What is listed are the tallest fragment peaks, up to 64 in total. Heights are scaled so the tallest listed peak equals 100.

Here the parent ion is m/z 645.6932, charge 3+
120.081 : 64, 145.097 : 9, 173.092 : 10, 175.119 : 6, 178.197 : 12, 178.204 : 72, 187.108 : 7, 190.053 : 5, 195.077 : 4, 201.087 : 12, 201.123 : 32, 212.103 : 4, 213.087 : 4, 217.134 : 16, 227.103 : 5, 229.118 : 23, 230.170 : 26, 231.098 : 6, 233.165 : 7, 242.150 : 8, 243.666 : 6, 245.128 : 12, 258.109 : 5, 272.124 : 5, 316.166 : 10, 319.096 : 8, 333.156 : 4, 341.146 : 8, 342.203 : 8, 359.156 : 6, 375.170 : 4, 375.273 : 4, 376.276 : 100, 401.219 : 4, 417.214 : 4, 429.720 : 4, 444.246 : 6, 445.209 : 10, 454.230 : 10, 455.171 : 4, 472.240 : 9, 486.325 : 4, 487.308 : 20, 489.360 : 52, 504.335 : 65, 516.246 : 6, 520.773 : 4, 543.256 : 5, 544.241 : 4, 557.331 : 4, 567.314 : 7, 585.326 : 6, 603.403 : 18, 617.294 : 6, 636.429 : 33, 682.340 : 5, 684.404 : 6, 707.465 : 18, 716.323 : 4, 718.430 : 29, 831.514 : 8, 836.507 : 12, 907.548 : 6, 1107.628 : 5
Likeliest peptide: DLLQTELSGFLDVQK[TMT6plex] (very high, 99%)
PTMs: a TMT 6/10/11-plex tag on K15
Theoretical neutral mass: 1934.0563 Da
Precursor error: +0.7 ppm
Backbone bonds with an ion: 7 of 14
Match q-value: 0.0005
Protein match: Protein S100-A1 (S100a1, P56565)
Position in protein: 36-50
Neutral mass: 1934.058 Da
Peak labels: 120.081 -> immonium F, 201.123 -> a2, 213.087 -> int(TE-H2O), 229.118 -> b2, 230.170 -> intact tag, 231.098 -> int(TE), 242.150 -> int(LQ), 341.146 -> int(QTE-H2O), 342.203 -> b3, 359.156 -> int(QTE), 376.276 -> y1, 472.240 -> int(LQTE), 486.325 -> y2-H2O, 487.308 -> y2-NH3, 504.335 -> y2, 603.403 -> y3, 682.340 -> b6-H2O, 718.430 -> y4, 831.514 -> y5

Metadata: In terms of species, the sample is from Mus musculus. Sample details: run type: fraction series; material: liver; genotype: Hlcs floxed; time: 24 h fasted; tmt mix: eGFP-injected control and iCre-injected Hlcs liver knockout; fraction: 1. enzyme=trypsin. How were the spectra acquired? On Orbitrap Fusion Lumos, using HCD.